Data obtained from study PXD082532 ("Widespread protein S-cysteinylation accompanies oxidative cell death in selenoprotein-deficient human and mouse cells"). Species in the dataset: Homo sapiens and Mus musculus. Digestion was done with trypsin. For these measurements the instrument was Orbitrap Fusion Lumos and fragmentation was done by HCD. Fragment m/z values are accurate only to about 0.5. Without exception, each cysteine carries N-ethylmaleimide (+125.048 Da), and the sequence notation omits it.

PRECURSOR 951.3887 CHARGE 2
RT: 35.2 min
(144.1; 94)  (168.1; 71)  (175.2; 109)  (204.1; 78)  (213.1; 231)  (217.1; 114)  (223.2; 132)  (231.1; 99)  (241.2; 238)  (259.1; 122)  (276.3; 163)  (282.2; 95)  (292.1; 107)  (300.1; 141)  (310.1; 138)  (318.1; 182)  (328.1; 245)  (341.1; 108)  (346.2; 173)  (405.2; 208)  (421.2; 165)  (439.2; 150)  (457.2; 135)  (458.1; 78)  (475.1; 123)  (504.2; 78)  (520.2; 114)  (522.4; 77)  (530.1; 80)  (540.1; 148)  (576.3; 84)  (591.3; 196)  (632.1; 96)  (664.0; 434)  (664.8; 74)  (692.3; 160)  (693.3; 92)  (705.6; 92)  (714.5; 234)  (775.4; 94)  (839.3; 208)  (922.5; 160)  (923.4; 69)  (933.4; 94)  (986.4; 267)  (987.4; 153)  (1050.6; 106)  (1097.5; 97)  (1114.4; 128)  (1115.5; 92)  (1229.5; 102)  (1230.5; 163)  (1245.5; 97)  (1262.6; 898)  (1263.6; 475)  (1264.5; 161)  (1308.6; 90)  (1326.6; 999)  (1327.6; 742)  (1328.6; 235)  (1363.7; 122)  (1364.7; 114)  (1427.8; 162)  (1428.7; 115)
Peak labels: 175.2 y1 +R, 276.3 y2 +T, 405.2 y3 +E, 520.2 y4 +D, 591.3 y5 +A, 692.3 y6 +T, 839.3 y7 +M(+15.99), 986.4 y8 +F, 1114.4 y9 +Q, 1229.5 y10 +D, 1326.6 y11 +P, 664.0 y11(2+), 1427.8 y12 +T, 714.5 y12(2+), 259.1 b2 +(+42.01)-ES, 346.2 b3 +S, 475.1 b4 +E, 576.3 b5 +T, 1097.5 y9-NH3, 1308.6 y11-H2O, 241.2 b2-H2O, 328.1 b3-H2O, 457.2 b4-H2O, 144.1 a1, 231.1 a2, 318.1 a3, 693.3 y6 isotope, 987.4 y8 isotope, 1115.5 y9 isotope, 1327.6 y11 isotope, 1428.7 y12 isotope
Top hit: (+42.01)-ESSETPDQFM(+15.99)TADETR - strong
PTMs: acetylation on the N-terminus and oxidation on M10
Chemical formula: C76H116N20O35S
Calculated monoisotopic mass: 1900.7633 Da
Cleavages seen: 14 of 15
Organism: Homo sapiens
Observed mass: 1900.763 Da